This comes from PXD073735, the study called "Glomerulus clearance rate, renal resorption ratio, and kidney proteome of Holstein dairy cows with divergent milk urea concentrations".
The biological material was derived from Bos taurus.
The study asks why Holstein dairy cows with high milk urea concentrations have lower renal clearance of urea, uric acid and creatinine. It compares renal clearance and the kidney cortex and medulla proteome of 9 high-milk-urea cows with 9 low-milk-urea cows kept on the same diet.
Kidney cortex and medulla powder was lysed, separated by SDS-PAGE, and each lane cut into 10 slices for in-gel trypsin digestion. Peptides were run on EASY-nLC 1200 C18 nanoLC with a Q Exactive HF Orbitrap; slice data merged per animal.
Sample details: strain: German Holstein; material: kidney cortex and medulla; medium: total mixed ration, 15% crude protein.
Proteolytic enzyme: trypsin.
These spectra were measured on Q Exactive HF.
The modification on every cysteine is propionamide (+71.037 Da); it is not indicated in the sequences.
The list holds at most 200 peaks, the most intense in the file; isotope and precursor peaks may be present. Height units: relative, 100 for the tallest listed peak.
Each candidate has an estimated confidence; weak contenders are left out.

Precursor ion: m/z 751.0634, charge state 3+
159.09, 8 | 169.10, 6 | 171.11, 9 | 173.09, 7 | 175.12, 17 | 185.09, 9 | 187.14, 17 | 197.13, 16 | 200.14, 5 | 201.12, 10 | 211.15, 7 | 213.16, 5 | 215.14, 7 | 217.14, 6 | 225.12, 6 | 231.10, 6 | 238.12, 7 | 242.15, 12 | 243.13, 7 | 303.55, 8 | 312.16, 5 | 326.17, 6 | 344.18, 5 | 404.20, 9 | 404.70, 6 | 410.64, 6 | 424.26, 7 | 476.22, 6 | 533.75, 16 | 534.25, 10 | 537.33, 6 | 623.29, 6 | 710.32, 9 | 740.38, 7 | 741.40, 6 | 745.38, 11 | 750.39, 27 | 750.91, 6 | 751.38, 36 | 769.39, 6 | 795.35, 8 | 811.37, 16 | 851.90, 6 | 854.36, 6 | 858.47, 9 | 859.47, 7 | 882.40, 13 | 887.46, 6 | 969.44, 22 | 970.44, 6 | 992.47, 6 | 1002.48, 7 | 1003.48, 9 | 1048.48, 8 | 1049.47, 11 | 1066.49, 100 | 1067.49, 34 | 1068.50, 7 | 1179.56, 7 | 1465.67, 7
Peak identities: 175.12 y1 +R, 476.22 y3 +WD, 623.29 y4 +F, 312.16 y4++, 710.32 y5 +S, 811.37 y6 +T, 882.40 y7 +A, 969.44 y8 +S, 1066.49 y9 +P, 533.75 y9++, 1179.56 y10 +L, 242.15 b3 +AAV, 745.38 b8, 858.47 b9 +I, 1048.48 y9-H2O, 1049.47 y9-NH3, 171.11 int(AV), 173.09 int(AT), 185.09 int(PS), 187.14 int(LT-CO), 197.13 int(LT-H2O), 215.14 int(LT), 225.12 int(EL-H2O), 243.13 int(EL), 159.09 immonium W, 534.25 y9++ M+1, 859.47 b9 M+1, 970.44 y8 M+1, 1067.49 y9 M+1, 1068.50 y9 M+2
Leading candidate: AAVFELGGILTLPSATSFWDR [secure, 99%]
Modified residues: none | Molecular formula: C105H159N25O30 | Calculated monoisotopic mass: 2250.1685 Da | Mass error: -0.0 ppm | Explained intensity: 63% | Backbone bonds with an ion: 12 of 20 | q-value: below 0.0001 | Species: Bos taurus | Residues the ladder does not order: A1-V3, F4-G8, L10-T11, W19-D20